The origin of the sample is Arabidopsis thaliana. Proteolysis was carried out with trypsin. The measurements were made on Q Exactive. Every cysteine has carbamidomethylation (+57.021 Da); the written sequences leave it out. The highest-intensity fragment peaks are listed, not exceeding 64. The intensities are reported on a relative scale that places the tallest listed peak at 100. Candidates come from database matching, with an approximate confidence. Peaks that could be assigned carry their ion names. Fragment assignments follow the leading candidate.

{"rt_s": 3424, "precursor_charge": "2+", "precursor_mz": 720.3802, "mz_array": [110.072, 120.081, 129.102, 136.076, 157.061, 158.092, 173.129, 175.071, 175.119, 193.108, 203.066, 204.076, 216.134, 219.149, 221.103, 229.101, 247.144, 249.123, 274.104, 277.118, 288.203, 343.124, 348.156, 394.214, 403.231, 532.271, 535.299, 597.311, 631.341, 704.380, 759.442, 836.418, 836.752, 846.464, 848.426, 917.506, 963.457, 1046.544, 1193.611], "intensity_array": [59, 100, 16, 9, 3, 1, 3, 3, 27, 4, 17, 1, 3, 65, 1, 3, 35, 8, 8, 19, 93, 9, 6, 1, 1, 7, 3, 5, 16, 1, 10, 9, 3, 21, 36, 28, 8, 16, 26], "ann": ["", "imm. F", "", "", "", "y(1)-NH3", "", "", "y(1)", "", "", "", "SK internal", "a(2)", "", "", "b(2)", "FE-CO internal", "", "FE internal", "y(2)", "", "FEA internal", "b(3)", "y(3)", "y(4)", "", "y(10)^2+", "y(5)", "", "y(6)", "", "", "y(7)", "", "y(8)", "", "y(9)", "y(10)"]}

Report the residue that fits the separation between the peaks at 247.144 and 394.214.
Spacing 147.070 -> phenylalanine (F), residue mass 147.068.

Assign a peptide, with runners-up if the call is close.
FVFEASKVEDLR [0.99]
Likely also present: SDASIDPSEVFNR (2+, m/z 718.84): b(2) 203.066, b(3) 274.104, y(4) 535.299, y(7) 848.426, y(8) 963.457